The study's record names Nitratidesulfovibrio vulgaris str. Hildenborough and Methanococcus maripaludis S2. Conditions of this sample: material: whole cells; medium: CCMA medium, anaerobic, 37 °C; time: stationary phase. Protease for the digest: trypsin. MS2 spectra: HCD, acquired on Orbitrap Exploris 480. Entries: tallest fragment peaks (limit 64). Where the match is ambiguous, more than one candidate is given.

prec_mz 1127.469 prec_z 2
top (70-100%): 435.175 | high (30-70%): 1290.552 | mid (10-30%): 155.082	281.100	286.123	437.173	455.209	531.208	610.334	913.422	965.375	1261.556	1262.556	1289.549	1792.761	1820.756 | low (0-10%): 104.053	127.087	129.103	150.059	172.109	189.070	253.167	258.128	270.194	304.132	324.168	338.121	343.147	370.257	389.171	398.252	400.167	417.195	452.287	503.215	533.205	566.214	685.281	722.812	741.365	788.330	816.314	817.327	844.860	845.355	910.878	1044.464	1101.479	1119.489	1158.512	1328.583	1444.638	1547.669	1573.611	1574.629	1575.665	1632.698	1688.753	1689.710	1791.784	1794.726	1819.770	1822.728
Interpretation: LRGAPDMGDMGGMPGMGGMPGMM (0.99)
Modifications: none
Chemical formula: C89H148N26O28S7
Cleavages seen: 13 of 22
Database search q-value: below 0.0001
Neutral mass: 2252.923 Da
Residues whose order the peaks leave open: L1-R2, G3-A4, P5-D6, M7-D9, P14-G18
Annotation: imm. M at 104.053; internal PG-CO at 127.087; y1 at 150.059; internal PG at 155.082; internal MG at 189.070; b2-NH3 at 253.167; b2 at 270.194; y2 at 281.100; internal GMP at 286.123; y3 at 338.121; internal GGMP at 343.147; a4 at 370.257; b4 at 398.252; internal PGMGG at 400.167; y4 at 435.175; internal PGMGGM at 531.208; y5 at 566.214; b6 at 610.334; b18 2+ at 844.860; b9 at 913.422; y10 at 965.375; b10 at 1044.464; b11 at 1101.479; b12 at 1158.512; a13 at 1261.556; a13 isotope at 1262.556; b13 at 1289.549; b13 isotope at 1290.552